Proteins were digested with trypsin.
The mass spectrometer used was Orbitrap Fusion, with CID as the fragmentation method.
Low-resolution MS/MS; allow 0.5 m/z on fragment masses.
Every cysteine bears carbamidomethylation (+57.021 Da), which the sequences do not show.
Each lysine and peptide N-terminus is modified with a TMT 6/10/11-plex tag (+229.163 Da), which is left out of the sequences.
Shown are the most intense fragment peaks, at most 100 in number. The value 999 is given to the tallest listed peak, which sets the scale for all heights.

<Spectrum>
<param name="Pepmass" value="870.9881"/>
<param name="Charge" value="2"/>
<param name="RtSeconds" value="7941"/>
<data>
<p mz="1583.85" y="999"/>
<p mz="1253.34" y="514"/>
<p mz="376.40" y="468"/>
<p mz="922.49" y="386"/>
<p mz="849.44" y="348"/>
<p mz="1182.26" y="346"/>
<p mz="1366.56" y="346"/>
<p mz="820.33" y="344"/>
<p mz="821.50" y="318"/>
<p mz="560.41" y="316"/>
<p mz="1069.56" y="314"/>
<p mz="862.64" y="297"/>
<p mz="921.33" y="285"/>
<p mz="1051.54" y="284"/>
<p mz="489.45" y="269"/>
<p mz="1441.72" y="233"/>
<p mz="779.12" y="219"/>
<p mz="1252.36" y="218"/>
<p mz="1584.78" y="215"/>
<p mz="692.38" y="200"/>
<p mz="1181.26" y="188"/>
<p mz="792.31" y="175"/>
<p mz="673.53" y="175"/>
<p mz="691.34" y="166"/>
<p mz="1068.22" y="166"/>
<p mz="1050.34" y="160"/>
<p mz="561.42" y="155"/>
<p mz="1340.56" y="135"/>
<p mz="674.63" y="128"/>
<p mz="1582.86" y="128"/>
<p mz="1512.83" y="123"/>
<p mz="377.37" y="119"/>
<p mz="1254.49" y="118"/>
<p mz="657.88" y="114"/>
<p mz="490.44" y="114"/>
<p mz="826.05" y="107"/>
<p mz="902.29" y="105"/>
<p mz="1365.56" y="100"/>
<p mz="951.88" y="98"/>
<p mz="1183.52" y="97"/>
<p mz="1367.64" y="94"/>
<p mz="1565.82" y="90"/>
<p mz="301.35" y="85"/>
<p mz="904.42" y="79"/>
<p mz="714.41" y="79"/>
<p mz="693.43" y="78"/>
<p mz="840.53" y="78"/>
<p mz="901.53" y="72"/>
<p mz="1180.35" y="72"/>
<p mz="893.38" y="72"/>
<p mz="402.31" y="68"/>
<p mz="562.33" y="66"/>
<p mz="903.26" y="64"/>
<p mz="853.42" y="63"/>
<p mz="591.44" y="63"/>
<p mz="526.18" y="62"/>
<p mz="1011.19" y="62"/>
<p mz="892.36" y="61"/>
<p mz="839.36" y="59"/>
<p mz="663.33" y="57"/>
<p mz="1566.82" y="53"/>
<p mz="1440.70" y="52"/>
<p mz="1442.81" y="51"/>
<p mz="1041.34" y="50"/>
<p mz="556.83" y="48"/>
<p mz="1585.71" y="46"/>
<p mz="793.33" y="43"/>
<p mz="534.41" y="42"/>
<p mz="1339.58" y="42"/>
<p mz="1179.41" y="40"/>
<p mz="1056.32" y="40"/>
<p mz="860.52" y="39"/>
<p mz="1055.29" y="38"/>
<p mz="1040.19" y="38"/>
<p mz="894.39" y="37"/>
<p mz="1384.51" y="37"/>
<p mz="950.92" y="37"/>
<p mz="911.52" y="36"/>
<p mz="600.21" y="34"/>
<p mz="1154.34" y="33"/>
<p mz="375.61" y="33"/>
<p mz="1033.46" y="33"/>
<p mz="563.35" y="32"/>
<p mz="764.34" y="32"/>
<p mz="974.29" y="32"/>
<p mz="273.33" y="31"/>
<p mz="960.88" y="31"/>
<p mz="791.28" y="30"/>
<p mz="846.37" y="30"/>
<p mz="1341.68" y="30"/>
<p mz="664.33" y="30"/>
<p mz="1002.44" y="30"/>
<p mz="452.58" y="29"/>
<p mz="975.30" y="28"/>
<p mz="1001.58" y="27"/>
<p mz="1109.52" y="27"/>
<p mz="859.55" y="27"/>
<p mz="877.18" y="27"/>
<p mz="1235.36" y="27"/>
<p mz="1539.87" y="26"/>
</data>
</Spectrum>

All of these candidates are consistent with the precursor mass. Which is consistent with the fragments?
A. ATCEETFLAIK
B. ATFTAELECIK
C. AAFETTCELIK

The answer is A, ATCEETFLAIK.

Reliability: very strong
Assignments:
y1 376.40
y2 489.45
y3 560.41
y4 673.53
y9 1339.58
y10 1440.70
b1 301.35
b2 402.31
b4 691.34
b6 921.33
b7 1068.22
b9 1252.36
b10 1365.56
y7-NH3 1033.46
a4 663.33
a5 792.31
a6 893.38
b5 or y5 820.33
b7-H2O or y7 1050.34
y1 13C 377.37
y2 13C 490.44
y3 13C 561.42